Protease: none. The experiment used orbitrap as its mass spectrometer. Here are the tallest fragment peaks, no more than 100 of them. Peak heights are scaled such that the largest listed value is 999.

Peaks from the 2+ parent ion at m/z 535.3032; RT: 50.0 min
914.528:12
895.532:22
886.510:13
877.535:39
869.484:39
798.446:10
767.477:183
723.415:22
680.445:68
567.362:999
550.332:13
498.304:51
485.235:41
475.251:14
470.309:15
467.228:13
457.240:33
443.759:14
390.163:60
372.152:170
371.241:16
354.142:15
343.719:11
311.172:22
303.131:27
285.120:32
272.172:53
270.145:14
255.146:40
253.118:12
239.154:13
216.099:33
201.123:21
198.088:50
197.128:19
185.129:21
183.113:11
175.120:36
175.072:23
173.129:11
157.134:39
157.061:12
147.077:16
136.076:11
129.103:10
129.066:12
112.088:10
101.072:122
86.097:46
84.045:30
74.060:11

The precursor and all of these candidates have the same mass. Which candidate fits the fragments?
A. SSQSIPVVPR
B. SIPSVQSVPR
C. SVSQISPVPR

Answer: A, SSQSIPVVPR.

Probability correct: 99%
Ions assigned:
m/z 84.05: Q-NH3 immonium
m/z 86.10: L/I immonium
m/z 101.07: Q immonium
m/z 112.09: R-NH3 immonium
m/z 147.08: a2
m/z 157.06: b2-H2O
m/z 173.13: SI-CO internal
m/z 175.07: b2
m/z 175.12: y1
m/z 183.11: SI-H2O internal
m/z 197.13: PV internal
m/z 198.09: SQ-H2O internal
m/z 201.12: SI internal
m/z 216.10: SQ internal
m/z 255.15: y2-NH3
m/z 272.17: y2
m/z 285.12: b3-H2O
m/z 303.13: b3
m/z 371.24: y3
m/z 372.15: b4-H2O
m/z 390.16: b4
m/z 470.31: y4
m/z 485.24: b5-H2O
m/z 550.33: y5-NH3
m/z 567.36: y5
m/z 680.45: y6
m/z 767.48: y7
m/z 877.54: y8-H2O
m/z 895.53: y8